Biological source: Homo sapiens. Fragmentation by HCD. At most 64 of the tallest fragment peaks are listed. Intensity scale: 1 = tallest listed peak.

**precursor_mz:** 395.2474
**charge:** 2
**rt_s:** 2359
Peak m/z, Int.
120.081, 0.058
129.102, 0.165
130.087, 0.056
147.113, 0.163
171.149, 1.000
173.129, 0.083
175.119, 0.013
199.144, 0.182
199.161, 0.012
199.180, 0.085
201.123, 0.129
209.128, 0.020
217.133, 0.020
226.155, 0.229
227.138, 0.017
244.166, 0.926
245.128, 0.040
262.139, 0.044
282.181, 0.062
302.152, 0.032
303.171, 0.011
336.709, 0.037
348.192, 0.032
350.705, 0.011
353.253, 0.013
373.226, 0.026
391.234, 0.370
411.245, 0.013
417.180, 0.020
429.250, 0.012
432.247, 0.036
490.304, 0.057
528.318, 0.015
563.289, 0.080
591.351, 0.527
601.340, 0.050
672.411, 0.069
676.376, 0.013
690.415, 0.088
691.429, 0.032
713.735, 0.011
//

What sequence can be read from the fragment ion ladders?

The uncharged mass of the precursor at m/z 395.2474 (2+) is 788.480 Da.

y series, reading in from the C-terminus, initial value water plus a proton (19.018):
y1 147.113: +128.095 = K
y2 244.166: +97.053 = P
y3 391.234: +147.068 = F
y4 490.304: +99.070 = V
y5 591.351: +101.047 = T
y6 690.415: +99.064 = V
Step from the final y ion to the whole peptide (MH+): 99.07 = V

Peptide match VVTVFPK; calc. mass 788.480 Da.

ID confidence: 0.99
Marked peaks: a2 171.149; y2 244.166; y5 591.351; y3 391.234; y2-H2O 226.155; b2 199.144; y1-H2O 129.102; y1 147.113; VT internal 201.123; y6 690.415; VT-CO internal 173.129; y6-H2O 672.411; b3-H2O 282.181; imm(F) 120.081; y4 490.304; y1-NH3 130.087; FP internal 245.128; y6-H2O++ 336.709; TVF internal 348.192; y3-H2O 373.226; FP-CO internal 217.133; y2-NH3 227.138; b5-H2O 528.318